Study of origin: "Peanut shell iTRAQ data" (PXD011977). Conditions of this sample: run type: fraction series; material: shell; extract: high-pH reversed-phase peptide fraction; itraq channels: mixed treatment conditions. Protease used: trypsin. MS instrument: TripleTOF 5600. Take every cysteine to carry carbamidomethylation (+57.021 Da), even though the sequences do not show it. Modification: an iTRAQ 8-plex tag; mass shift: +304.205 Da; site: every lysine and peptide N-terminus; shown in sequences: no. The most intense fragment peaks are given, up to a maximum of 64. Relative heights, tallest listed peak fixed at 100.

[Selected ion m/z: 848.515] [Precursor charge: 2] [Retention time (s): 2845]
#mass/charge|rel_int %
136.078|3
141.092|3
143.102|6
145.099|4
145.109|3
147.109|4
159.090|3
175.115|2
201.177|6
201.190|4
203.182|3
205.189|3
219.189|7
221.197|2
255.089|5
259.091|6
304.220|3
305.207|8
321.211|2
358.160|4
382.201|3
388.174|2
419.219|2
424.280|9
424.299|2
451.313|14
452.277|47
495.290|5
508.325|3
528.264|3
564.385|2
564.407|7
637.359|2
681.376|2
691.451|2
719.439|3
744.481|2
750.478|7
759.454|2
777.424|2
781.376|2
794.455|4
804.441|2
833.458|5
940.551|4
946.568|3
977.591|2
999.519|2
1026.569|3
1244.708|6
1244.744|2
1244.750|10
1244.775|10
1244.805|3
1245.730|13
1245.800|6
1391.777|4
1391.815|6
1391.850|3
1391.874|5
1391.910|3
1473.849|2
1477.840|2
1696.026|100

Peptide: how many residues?
Peptide length = 9 residues.

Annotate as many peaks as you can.
451.313 y1 +K | 564.407 y2 +L | 750.478 y3 +W | 977.591 y5 +NI | 1244.775 y8 +PGL | 452.277 b1 +F | 719.439 b4 +PGL | 946.568 b6 +NI | 1245.730 b8 +WL | 424.280 a1 | 495.290 int(PGLNI) | 681.376 int(PGLNIW) | 159.090 immonium W

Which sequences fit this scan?
FPGLNIWLK [99%]

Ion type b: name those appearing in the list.
b1, b4, b6 and b8.

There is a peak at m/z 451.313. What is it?
The annotation at m/z 451.313 is y1, which stands for the last residue (K), charge 1+.